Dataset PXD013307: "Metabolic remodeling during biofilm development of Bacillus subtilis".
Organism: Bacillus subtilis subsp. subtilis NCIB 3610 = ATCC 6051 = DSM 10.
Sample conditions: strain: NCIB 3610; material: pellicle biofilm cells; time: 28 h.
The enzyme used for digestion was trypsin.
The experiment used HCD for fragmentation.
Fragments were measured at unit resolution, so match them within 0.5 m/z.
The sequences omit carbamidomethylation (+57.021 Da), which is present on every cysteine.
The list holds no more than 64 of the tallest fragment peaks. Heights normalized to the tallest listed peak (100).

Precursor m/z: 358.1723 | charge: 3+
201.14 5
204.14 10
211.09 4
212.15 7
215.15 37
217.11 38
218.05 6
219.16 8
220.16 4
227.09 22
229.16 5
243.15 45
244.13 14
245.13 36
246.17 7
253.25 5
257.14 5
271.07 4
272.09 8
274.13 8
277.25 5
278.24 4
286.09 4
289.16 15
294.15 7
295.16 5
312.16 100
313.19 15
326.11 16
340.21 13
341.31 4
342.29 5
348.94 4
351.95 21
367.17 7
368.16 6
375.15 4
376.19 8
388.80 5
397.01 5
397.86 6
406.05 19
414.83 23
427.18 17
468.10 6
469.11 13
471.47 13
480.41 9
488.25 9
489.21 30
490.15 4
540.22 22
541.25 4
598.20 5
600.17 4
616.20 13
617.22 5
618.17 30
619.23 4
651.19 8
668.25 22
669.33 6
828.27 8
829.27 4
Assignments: y(2) = 312.16 | a(2) = 217.11 | b(2) = 245.13 | y(6)^2 = 414.83 | b(2)-H2O = 227.09 | y(4) = 540.22 | y(5) = 668.25 | y(3) = 427.18 | y(5)-NH3^2 or y(5)-H2O^2 = 326.11 | y(7)^2 = 471.47 | y(6) = 828.27 | y(2)-H2O = 294.15 | y(5) 13C = 669.33 | y(4) 13C = 541.25 | y(6) 13C = 829.27
Possible identities: {"MLCQLDHR": "99%"}
Mods: only the fixed ones
Formula: C43H73N15O13S2
Precursor mass error: -0.3 ppm
Intensity explained: 41%
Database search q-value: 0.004
Taxon: Bacillus subtilis
Residues whose order the peaks leave open: H7-R8